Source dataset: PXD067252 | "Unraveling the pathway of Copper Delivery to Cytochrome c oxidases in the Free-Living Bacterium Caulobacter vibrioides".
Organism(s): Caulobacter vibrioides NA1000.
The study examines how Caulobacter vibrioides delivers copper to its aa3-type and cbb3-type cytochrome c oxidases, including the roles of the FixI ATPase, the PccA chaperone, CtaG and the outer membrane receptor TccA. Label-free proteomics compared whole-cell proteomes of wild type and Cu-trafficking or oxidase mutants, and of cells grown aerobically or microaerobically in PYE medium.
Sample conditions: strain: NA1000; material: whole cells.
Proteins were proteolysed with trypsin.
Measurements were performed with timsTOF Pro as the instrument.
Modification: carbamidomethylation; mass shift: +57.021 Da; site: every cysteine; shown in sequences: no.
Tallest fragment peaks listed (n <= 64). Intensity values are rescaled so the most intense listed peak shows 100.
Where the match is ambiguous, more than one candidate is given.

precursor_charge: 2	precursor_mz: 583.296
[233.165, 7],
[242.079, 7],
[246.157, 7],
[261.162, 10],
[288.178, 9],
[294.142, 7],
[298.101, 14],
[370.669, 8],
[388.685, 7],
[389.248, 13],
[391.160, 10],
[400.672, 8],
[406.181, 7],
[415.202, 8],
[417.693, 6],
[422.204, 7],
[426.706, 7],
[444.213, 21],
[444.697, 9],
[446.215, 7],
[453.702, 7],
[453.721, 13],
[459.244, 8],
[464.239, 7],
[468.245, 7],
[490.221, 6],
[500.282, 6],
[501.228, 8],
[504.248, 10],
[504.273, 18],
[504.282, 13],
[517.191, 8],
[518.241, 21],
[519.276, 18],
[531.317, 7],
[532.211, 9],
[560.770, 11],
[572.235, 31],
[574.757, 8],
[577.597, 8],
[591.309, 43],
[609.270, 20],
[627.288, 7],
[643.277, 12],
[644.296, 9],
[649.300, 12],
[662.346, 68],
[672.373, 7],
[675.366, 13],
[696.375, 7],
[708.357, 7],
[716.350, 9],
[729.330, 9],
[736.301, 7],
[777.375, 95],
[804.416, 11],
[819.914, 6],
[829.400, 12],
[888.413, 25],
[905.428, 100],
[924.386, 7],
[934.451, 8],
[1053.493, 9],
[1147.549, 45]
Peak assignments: y3 +TLR at 389.248 | y4 +D at 504.282 | y5 +S at 591.309 | y6 +A at 662.346 | y7 +D at 777.375 | y8 +Q at 905.428 | b2 +IF at 261.162 | b4 +QD at 504.248 | y8-NH3 at 888.413 | y8-H2O^2 at 444.213 | y9-NH3^2 at 518.241 | b6-H2O at 644.296 | a2 at 233.165 | int. FQD at 391.160
Rank 1: IFQDASDTLR (99%)
Modifications: none
Molecular formula: C50H80N14O18
Backbone bonds with an ion: 6 of 9
Source protein: Glutathione hydrolase proenzyme (CCNA_01035, A0A0H3C5B7)
Precursor neutral mass: 1164.577 Da
Order not shown by the fragments: I1-F2, T8-R10